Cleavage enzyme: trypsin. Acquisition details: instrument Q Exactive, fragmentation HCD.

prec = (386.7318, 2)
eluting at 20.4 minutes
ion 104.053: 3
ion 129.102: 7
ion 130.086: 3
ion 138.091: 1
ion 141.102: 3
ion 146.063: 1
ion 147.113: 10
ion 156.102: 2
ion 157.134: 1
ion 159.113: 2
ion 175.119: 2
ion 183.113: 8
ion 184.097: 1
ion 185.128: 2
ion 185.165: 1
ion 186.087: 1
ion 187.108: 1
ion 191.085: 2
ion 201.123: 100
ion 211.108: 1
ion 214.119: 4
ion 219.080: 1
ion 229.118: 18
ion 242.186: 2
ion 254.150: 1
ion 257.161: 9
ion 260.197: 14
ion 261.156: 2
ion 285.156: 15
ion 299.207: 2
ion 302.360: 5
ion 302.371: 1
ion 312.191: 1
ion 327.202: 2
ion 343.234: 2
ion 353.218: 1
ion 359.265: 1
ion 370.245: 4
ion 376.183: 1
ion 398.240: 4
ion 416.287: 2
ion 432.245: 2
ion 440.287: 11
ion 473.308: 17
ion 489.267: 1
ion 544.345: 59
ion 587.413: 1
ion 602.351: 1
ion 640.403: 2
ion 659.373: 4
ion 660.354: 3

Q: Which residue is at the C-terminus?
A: Residue: lysine (K).

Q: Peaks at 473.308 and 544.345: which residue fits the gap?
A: A gap of 71.037 fits alanine (A), residue mass 71.037.

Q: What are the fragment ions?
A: 147.113 -> y1 +K, 260.197 -> y2 +I, 359.265 -> y3 +V, 416.287 -> y4 +G, 473.308 -> y5 +G, 544.345 -> y6 +A, 229.118 -> b2 +DL, 129.102 -> y1-H2O, 130.086 -> y1-NH3, 242.186 -> y2-H2O, 640.403 -> y7-NH3, 211.108 -> b2-H2O, 201.123 -> a2, 157.134 -> int LA-CO, 185.128 -> int LA, 186.087 -> int AGG, 214.119 -> int GGV, 285.156 -> int AGGV, 327.202 -> int GGVI

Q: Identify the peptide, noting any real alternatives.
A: DLAGGVIK
Conf.: near certain

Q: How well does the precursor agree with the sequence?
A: m/z (calc) = 386.7318; error = 0.0 ppm.

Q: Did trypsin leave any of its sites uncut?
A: No missed sites.